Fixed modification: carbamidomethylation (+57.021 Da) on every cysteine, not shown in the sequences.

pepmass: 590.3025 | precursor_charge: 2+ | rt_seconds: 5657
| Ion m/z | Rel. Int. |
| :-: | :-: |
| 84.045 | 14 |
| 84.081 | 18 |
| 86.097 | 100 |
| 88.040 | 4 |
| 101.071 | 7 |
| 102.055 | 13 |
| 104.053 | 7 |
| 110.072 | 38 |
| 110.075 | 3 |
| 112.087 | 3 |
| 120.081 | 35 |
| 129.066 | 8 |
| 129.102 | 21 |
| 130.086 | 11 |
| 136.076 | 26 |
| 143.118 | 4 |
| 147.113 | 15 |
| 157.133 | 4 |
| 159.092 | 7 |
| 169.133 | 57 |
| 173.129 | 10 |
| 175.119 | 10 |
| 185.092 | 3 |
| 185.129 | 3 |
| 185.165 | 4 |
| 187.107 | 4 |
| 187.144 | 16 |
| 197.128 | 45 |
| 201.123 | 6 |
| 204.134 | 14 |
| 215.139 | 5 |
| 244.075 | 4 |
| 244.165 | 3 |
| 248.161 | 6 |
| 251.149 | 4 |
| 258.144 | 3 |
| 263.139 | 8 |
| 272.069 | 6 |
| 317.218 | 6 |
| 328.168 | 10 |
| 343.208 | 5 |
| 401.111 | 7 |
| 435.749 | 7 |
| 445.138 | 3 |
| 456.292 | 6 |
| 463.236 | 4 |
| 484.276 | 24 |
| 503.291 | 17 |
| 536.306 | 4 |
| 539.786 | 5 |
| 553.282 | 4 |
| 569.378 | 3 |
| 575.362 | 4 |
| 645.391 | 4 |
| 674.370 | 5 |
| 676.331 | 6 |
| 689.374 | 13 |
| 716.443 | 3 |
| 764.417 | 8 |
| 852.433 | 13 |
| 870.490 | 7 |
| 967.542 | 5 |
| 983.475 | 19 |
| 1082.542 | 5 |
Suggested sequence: PVMYWGTLGR
Confidence: 0.99
Mods: none | Chemical formula: C55H82N14O13S | Calculated mass: 1178.5906 Da | Explained intensity: 47% | Backbone bonds with an ion: 6 of 9 | From protein: unspecific monooxygenase (LOC127355583, A0A8C4GZF9) | Residues: 43-52 | Organism: Dicentrarchus labrax | Measured neutral mass: 1178.590 Da
Peak identities: y1 +R (175.12) | y5 (503.29) | y6 +W (689.37) | y7 +Y (852.43) | y8 +M (983.48) | y9 +V (1082.54) | b2 +PV (197.13) | b3 +M (328.17) | a2 (169.13) | internal TL-CO (187.14) | internal TL (215.14) | imm. L/I (86.10) | imm. M (104.05) | imm. R-NH3 (112.09) | imm. Y (136.08) | imm. W (159.09)

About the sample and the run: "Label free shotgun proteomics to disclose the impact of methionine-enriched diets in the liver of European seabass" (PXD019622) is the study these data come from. Sample source (organism): Dicentrarchus labrax. Experimental condition: material: liver; time: 85 days of feeding. Digested with trypsin. The instrument in this experiment was Q Exactive.